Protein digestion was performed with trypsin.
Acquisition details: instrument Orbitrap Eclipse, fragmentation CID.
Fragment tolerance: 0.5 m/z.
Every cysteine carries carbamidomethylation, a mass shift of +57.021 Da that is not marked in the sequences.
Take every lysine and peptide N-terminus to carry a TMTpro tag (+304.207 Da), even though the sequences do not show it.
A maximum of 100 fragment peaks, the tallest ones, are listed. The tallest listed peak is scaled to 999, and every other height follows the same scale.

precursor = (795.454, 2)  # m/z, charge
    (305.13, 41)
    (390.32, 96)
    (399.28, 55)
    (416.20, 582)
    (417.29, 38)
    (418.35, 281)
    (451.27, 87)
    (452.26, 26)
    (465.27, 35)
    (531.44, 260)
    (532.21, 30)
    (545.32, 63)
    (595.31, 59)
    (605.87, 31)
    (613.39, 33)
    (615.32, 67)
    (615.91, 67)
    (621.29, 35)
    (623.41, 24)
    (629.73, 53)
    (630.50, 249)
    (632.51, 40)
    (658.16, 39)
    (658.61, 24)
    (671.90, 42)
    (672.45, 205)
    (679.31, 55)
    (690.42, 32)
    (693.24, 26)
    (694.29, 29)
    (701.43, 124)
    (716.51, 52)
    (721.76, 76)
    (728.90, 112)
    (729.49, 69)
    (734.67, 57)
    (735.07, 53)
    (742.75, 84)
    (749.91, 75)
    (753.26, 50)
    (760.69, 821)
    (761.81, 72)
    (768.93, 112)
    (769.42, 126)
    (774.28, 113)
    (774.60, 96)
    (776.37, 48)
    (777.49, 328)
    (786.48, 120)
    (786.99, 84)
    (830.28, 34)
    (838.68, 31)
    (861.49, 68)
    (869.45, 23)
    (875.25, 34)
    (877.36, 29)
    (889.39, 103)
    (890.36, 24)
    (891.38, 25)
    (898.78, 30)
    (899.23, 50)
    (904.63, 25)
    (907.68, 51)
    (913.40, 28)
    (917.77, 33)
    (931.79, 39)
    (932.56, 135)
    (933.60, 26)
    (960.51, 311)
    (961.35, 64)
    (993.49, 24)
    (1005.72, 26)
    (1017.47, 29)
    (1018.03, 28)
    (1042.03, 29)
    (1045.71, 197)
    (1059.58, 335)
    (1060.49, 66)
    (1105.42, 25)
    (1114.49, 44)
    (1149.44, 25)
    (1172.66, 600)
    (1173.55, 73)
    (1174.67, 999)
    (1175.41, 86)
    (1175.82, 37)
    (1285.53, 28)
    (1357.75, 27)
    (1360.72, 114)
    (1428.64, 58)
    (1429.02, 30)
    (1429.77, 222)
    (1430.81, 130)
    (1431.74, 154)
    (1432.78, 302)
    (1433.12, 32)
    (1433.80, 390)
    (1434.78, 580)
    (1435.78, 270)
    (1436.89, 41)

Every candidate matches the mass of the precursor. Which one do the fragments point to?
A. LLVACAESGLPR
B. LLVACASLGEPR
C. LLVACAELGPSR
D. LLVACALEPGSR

Candidate D.

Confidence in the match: very high, 99%
Peak annotations: 390.32 is a1, 399.28 is y4-NH3, 416.20 is y4, 417.29 is y4 iso1, 418.35 is b1, 531.44 is b2, 545.32 is y5, 630.50 is b3, 701.43 is b4, 729.49 is y7, 786.48 is p-H2O^2+, 861.49 is b5, 889.39 is y8, 890.36 is y8 iso1, 904.63 is a6, 932.56 is b6, 933.60 is b6 iso1, 960.51 is y9, 961.35 is y9 iso1, 1045.71 is b7, 1059.58 is y10, 1060.49 is y10 iso1, 1172.66 is y11, 1173.55 is y11 iso1, 1174.67 is b8